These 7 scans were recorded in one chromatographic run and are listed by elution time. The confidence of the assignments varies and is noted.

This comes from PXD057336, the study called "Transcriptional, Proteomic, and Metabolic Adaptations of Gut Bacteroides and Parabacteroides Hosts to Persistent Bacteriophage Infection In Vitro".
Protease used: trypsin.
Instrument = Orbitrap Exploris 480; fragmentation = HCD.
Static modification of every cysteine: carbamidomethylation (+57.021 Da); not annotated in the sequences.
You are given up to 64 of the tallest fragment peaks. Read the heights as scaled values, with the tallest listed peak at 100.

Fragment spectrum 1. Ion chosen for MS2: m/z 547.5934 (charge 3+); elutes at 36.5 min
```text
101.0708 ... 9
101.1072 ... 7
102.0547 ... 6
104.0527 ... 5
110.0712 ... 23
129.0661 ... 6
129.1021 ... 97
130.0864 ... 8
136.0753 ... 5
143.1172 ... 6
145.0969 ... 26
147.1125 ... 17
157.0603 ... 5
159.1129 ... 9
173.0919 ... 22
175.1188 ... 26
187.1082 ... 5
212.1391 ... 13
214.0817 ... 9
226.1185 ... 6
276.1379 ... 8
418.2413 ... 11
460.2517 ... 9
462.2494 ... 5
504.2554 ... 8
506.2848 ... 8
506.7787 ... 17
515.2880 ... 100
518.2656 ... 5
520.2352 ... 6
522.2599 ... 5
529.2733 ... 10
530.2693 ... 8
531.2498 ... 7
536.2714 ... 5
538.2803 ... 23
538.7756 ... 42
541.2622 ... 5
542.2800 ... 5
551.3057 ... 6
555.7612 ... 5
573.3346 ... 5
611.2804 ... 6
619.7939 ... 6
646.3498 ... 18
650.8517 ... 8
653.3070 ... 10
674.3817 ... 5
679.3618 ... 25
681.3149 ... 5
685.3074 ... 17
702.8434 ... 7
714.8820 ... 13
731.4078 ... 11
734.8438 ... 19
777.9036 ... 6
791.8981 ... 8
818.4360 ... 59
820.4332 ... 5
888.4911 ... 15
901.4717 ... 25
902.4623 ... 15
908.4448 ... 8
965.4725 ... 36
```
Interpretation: TAVMQAHSAGM[+15.9949]HLDR
Certainty: probable, 90%
Identified fragments:
- 101.0708: Q immonium
- 104.0527: M immonium
- 110.0712: H immonium
- 145.0969: a2
- 173.0919: b2
- 175.1188: y1
- 520.2352: y9(2+)
- 531.2498: b5
- 555.7612: y10(2+)
- 611.2804: y11-17(2+)
- 619.7939: y11(2+)
- 653.3070: y12-64(2+)
- 685.3074: y12(2+)
- 702.8434: y13-64(2+)
- 734.8438: y13(2+)
Looks chimeric with: KM[+15.9949]SGTIGVER (2+), giving b2 276.1379, y4 460.2517, y5 573.3346, y6 674.3817, y7 731.4078, y8 818.4360, y9 965.4725

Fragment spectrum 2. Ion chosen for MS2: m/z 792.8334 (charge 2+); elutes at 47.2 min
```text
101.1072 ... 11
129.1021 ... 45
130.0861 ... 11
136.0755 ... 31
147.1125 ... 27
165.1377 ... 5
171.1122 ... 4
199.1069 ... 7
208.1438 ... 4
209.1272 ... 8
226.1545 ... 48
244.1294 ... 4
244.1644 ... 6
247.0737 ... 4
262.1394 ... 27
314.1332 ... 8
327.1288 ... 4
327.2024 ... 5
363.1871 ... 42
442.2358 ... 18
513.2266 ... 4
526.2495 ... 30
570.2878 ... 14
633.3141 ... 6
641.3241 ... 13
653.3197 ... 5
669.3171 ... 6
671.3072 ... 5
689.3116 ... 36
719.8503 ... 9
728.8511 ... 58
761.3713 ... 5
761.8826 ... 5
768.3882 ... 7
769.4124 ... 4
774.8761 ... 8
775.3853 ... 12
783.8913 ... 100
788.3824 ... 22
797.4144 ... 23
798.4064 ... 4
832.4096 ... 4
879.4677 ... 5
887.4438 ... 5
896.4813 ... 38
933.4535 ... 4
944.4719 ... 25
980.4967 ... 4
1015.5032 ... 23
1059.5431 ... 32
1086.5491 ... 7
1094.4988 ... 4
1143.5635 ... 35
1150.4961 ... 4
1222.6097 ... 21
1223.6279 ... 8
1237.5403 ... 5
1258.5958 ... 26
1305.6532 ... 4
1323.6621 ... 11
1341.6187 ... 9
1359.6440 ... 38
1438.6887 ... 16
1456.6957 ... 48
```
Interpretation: DMTSGCTAQACNLR
Certainty: probable, 90%
Identified fragments:
- 247.0737: b2
- 633.3141: y5
- 761.3713: y6
- 832.4096: y7
- 933.4535: y8
- 1150.4961: y10
- 1237.5403: y11
Looks chimeric with: KPTDGAAGVVYYTDK (2+), giving y1 147.1125, b2 226.1545, y2 262.1394, b3 327.2024, y3 363.1871, y4 526.2495, b6 570.2878, b7 641.3241, y5 689.3116, y6 788.3824, b9 797.4144, y7 887.4438, b10 896.4813, y8 944.4719, y9 1015.5032, b11 1059.5431, y10 1086.5491, y11 1143.5635, b12 1222.6097, y12 1258.5958, b13 1323.6621, y13 1359.6440, b14 1438.6887, y14 1456.6957

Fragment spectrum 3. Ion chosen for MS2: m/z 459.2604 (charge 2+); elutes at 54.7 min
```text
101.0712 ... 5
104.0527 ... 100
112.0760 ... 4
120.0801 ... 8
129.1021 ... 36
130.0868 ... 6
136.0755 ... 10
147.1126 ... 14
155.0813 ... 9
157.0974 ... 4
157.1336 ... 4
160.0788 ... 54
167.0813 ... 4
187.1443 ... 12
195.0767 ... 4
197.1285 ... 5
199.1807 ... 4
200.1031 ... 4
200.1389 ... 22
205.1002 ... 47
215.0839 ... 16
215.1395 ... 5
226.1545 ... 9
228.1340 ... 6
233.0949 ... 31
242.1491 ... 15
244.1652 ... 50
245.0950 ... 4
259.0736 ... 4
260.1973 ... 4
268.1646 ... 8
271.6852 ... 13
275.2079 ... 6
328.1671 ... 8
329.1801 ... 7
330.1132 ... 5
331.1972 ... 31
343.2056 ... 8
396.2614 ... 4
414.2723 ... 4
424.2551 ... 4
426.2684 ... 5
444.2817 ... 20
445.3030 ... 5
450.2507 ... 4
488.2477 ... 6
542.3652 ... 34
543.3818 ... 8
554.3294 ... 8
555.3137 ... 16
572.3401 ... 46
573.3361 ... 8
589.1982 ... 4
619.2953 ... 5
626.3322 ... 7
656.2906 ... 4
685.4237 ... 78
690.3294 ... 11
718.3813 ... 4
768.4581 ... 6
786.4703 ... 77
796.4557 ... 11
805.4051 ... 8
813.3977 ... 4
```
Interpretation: MTIQLSPK
Certainty: confident, 99%
Identified fragments:
- 101.0712: Q immonium
- 104.0527: M immonium
- 129.1021: y1-18
- 130.0868: y1-17
- 147.1126: y1
- 187.1443: TI-28 internal
- 197.1285: TI-18 internal
- 205.1002: a2
- 215.0839: b2-18
- 215.1395: TI internal
- 226.1545: y2-18
- 233.0949: b2
- 242.1491: IQ internal
- 244.1652: y2
- 328.1671: b3-18
- 329.1801: QLS internal
- 331.1972: y3
- 426.2684: y4-18
- 444.2817: y4
- 450.2507: precursor-18(2+)
- 554.3294: y5-18
- 555.3137: y5-17
- 572.3401: y5
- 685.4237: y6
- 768.4581: y7-18
- 786.4703: y7

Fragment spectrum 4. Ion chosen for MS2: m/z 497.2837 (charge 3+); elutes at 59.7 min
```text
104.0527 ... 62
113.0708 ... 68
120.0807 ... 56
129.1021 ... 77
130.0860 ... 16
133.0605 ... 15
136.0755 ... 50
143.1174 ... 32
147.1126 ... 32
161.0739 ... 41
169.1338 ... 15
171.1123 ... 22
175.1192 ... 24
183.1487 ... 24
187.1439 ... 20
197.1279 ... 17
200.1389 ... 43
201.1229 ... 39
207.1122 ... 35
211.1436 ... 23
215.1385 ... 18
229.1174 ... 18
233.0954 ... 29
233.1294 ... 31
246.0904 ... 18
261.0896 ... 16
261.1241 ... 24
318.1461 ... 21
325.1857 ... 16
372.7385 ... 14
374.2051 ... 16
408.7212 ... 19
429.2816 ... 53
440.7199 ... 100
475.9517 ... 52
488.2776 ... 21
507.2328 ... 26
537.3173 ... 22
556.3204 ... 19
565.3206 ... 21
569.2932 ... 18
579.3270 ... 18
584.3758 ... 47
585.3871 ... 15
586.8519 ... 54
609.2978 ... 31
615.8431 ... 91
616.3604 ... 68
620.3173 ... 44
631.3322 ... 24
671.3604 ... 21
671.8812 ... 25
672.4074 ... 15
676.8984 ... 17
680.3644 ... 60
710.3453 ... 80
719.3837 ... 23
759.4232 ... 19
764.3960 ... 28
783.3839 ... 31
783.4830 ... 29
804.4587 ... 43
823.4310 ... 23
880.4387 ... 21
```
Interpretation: M[+15.9949]GIVTDIKEALRK
Certainty: probable, 90%
Identified fragments:
- 104.0527: M immonium
- 129.1021: y1-18
- 130.0860: y1-17
- 147.1126: y1
- 200.1389: y3-17(2+)
- 318.1461: b3
- 372.7385: y6(2+)
- 429.2816: y7(2+)
- 475.9517: precursor-64(3+)
- 537.3173: y9(2+)
- 569.2932: b6-64
- 586.8519: y10(2+)

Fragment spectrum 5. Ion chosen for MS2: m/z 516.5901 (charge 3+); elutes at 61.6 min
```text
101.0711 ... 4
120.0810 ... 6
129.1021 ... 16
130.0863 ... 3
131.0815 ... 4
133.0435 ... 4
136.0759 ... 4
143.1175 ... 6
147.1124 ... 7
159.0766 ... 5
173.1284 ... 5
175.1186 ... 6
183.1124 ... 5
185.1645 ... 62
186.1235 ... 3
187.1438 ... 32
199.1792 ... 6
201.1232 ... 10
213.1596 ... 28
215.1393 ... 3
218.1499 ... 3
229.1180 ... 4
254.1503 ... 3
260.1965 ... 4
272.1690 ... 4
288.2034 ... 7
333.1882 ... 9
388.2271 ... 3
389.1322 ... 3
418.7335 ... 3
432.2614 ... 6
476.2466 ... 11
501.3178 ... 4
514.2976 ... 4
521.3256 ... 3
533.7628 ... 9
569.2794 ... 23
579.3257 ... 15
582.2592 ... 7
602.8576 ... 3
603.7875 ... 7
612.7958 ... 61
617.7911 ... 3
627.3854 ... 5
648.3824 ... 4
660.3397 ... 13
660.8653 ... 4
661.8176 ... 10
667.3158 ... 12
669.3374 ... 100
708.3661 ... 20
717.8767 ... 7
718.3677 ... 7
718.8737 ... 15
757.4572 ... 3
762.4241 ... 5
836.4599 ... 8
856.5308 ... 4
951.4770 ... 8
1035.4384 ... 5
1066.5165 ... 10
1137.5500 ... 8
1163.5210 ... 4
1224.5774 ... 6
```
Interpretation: TIGICSDHAGFELK
Certainty: probable, 90%
Identified fragments:
- 120.0810: F immonium
- 129.1021: y1-18
- 130.0863: y1-17
- 133.0435: C(cam) immonium
- 147.1124: y1
- 187.1438: a2
- 215.1393: b2
- 254.1503: b3-18
- 260.1965: y2
- 582.2592: y10(2+)
- 667.3158: y12(2+)
- 1163.5210: y10
Looks chimeric with: LVLSADDKEFVGTR (3+), giving y1 175.1186, b2 213.1596, y3 333.1882, y5 579.3257, y6 708.3661, y7 836.4599, y9 1066.5165, y10 1137.5500, y11 1224.5774

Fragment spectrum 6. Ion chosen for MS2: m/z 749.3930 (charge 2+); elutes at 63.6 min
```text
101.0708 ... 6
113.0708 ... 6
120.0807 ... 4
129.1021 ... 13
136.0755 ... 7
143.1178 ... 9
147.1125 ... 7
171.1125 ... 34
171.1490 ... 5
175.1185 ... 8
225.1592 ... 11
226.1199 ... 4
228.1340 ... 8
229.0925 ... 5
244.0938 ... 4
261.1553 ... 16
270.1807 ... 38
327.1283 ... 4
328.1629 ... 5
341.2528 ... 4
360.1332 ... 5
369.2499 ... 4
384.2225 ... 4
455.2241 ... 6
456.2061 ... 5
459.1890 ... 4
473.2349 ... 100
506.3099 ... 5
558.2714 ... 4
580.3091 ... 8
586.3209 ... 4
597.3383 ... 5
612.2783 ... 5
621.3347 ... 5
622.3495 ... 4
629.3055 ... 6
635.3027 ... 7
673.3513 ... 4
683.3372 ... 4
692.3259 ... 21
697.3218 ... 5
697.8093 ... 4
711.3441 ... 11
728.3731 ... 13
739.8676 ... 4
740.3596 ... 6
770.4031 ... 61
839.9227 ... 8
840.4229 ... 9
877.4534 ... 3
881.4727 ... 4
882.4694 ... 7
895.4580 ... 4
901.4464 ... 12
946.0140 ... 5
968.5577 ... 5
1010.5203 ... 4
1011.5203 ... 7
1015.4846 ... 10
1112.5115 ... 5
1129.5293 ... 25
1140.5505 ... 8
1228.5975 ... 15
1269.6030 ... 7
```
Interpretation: VAVVNNMPSIPDNK
Certainty: confident, 99%
Identified fragments:
- 129.1021: y1-18
- 143.1178: a2
- 147.1125: y1
- 171.1125: b2
- 229.0925: NN internal
- 261.1553: y2
- 270.1807: b3
- 327.1283: PDN internal
- 328.1629: VNN internal
- 341.2528: a4
- 360.1332: NNM internal
- 369.2499: b4
- 384.2225: AVVN internal
- 455.2241: y4-18
- 456.2061: y4-17
- 473.2349: y4
- 580.3091: b6-17
- 586.3209: y5
- 597.3383: b6
- 673.3513: y6
- 711.3441: b7-17
- 728.3731: b7
- 770.4031: y7
- 901.4464: y8
- 1015.4846: y9
- 1112.5115: y10-17
- 1129.5293: y10
- 1228.5975: y11

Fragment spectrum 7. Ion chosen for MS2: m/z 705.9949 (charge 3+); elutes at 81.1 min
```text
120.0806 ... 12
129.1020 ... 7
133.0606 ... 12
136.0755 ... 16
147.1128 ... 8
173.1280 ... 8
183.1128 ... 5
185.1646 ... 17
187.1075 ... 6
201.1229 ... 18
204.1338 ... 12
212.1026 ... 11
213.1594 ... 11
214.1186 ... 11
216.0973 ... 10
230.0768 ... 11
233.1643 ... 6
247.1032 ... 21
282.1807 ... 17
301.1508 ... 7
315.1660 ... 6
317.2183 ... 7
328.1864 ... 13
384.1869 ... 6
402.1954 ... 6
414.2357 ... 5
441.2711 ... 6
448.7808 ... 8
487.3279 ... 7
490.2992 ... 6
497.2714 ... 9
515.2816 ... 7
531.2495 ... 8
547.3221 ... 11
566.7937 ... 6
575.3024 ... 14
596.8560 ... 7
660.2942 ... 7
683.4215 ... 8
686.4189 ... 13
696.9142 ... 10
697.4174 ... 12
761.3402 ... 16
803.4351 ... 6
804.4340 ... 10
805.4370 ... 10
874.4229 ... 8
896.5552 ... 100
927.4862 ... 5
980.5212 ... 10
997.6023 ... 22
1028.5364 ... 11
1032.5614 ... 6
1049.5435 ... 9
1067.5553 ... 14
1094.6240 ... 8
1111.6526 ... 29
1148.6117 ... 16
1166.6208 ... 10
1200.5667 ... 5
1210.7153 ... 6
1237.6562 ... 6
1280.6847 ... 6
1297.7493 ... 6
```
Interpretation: AYLDTDETGYIITEGDSPR
Certainty: possible, 60%
Identified fragments:
- 136.0755: Y immonium
- 531.2495: y5
- 566.7937: y10-18(2+)
- 660.2942: y6
- 761.3402: y7
- 874.4229: y8
Looks chimeric with: ISVNTPIAQGLLGK (2+), giving y1 147.1128, b2 201.1229, y2 204.1338, y3 317.2183, b4 414.2357, b5 515.2816, y7 686.4189, y9 896.5552, y10 997.6023, b11 1094.6240, y11 1111.6526, y12 1210.7153, y13 1297.7493